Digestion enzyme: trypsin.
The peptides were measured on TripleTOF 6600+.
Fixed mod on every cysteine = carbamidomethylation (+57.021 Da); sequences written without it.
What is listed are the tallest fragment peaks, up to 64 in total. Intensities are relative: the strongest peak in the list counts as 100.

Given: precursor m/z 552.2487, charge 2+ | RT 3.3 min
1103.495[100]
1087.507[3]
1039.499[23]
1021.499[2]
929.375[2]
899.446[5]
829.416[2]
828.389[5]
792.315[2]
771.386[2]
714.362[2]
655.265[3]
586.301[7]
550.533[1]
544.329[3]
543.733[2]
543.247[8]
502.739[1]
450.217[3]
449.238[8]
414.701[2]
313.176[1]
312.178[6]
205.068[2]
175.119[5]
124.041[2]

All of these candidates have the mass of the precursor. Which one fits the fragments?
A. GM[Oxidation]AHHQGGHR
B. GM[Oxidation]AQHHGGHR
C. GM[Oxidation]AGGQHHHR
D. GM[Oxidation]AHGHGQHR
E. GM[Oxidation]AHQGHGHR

C - GM[Oxidation]AGGQHHHR. Matched b and y ion counts: 9 for A, 9 for B, 14 for C, 9 for D and 9 for E.

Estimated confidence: 99%
Peak labels: y1 at 175.119, b2 at 205.068, y2 at 312.178, y7²⁺ at 414.701, y3 at 449.238, y8²⁺ at 450.217, p-H2O²⁺ at 543.247, p-NH3²⁺ at 543.733, y4 at 586.301, b7 at 655.265, y5 at 714.362, y6 at 771.386, b8 at 792.315, y7 at 828.389, y8 at 899.446, b9 at 929.375, p at 1103.495